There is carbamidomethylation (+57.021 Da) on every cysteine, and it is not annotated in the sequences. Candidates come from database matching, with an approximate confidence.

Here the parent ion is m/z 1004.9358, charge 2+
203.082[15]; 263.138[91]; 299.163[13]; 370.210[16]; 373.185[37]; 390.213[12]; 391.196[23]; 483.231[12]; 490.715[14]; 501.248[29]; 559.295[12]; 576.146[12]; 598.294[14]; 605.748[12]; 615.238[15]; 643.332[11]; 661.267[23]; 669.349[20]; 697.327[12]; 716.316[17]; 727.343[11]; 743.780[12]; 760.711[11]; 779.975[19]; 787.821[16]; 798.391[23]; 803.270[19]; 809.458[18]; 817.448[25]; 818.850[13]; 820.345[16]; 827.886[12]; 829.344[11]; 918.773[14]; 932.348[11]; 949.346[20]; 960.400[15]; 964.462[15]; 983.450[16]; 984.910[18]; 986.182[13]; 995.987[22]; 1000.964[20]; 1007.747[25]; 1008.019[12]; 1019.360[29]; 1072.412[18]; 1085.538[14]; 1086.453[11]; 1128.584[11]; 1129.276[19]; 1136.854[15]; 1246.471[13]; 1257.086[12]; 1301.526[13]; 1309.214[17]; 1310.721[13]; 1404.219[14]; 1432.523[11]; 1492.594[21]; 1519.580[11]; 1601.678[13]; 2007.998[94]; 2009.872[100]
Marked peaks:
263.138 y2 +PF
391.196 y3 +Q
203.082 b2 +AM
373.185 b4 +VA
501.248 b5 +Q
598.294 b6 +P
669.349 b7 +A
798.391 b8 +E
1086.453 b10 +QC
1246.471 b11 +C
1519.580 b14 +GES
559.295 y5-18
483.231 b5-18
Peptide candidates:
1. AMVAQPAEQCCGESVQPF (confidence 0.99)
Mods: only the fixed ones | Molecular formula: C83H129N23O29S3 | Monoisotopic mass: 2007.8489 Da | Error: +4.1 ppm | Matched intensity: 25% | Backbone bonds with an ion: 11 of 17 | From protein: Protein Niban 1 (Niban1, Q3UW53) | Residues: 328-345 | Organism: Mus musculus | Observed mass: 2007.857 Da

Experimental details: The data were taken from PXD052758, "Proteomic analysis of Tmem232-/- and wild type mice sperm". Sample: Mus musculus. Recorded for this sample: material: sperm from caudal epididymis; time: 8 weeks old; multiplexed genotypes: Tmem232 knockout and wild type. Digestion protease: trypsin. Spectra from timsTOF Pro. Multiply charged fragments may be listed at their singly charged m/z, since the data were charge-deconvoluted.